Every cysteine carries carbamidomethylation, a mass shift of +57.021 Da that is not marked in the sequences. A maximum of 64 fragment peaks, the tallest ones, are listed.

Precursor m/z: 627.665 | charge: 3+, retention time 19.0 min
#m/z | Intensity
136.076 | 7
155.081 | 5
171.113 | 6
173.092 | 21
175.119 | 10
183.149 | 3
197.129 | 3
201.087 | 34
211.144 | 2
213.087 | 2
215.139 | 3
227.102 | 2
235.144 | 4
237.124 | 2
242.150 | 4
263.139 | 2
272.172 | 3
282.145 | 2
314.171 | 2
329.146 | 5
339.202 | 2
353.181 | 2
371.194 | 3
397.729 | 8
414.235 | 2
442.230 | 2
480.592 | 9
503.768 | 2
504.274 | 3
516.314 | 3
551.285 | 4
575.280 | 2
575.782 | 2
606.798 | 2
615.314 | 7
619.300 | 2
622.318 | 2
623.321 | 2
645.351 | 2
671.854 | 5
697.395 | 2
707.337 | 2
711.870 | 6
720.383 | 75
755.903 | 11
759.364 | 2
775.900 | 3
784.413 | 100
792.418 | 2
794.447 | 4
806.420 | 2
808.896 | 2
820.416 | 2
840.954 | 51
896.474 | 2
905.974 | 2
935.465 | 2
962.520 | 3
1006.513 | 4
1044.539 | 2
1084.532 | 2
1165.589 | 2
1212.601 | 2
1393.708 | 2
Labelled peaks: 171.113 = int(IG); 173.092 = a2; 175.119 = y1; 183.149 = int(PI-CO); 201.087 = b2; 211.144 = int(PI); 242.150 = int(IQ); 314.171 = b3; 339.202 = int(PIQ); 353.181 = b4-H2O; 371.194 = b4; 414.235 = a5; 442.230 = b5; 516.314 = y4; 551.285 = y9^2; 606.798 = y10-NH3^2; 615.314 = y10^2; 645.351 = y5; 671.854 = y11^2; 711.870 = y12-NH3^2; 720.383 = y12^2; 755.903 = y13^2; 775.900 = y14-NH3^2; 784.413 = y14^2; 820.416 = b9-NH3; 840.954 = y15^2; 896.474 = y16-H2O^2; 1044.539 = y8; 1084.532 = y9-NH3; 1212.601 = y10-NH3
Hits:
1. AEIGAPIQGNREELVER (very high, 99%)
Calculated monoisotopic mass: 1879.9752 Da
Share of listed intensity explained: 79%
Backbone bonds with an ion: 11 of 16
Organism: Homo sapiens
Neutral mass: 1879.973 Da

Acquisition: Organism: Homo sapiens. Sample details: run type: fraction series; strain: Hep3B; material: cells; health: hepatocellular carcinoma; method: Q Exactive, data-dependent LC-MS/MS; fraction: fraction 21. Fragmentation method: HCD.